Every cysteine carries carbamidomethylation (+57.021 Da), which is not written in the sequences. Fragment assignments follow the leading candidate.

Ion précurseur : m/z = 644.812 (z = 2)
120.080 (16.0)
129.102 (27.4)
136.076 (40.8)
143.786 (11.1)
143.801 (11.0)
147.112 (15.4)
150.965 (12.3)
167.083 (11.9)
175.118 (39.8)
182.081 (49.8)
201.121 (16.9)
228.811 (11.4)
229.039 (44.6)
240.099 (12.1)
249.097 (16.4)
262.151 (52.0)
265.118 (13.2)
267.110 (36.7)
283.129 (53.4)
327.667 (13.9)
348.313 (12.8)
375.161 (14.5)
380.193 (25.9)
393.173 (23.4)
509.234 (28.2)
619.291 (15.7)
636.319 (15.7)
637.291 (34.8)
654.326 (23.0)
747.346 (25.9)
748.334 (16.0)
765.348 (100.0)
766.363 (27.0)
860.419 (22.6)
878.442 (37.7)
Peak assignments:
| m/z | ion |
|---|---|
| 182.081 | y1 |
| 283.129 | y2 |
| 267.110 | b2 |
| 380.193 | b3 |
| 509.234 | b4 |
| 637.291 | b5 |
| 765.348 | b6 |
| 878.442 | b7 |
| 265.118 | y2-H2O |
| 393.173 | y3-H2O |
| 249.097 | b2-H2O |
| 619.291 | b5-H2O |
| 747.346 | b6-H2O |
| 748.334 | b6-NH3 |
| 860.419 | b7-H2O |
| 136.076 | imm Y |
Sequence: EHIEQQIQTY
Estimated confidence: very strong, 99%
Also possible: none in contention
Modified residues: none | Elemental formula: C56H85N15O20 | Calculated monoisotopic mass: 1287.6095 Da | Explained intensity: 58% | Backbone bonds with an ion: 8 of 9 | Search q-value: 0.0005 | Species: Homo sapiens | Precursor neutral mass: 1287.609 Da | Termini: one end was not made by the enzyme

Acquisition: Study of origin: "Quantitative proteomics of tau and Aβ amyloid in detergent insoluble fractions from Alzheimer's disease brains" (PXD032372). Species of origin: Homo sapiens. Protease used: trypsin. MS2 spectra: HCD, acquired on Orbitrap Eclipse.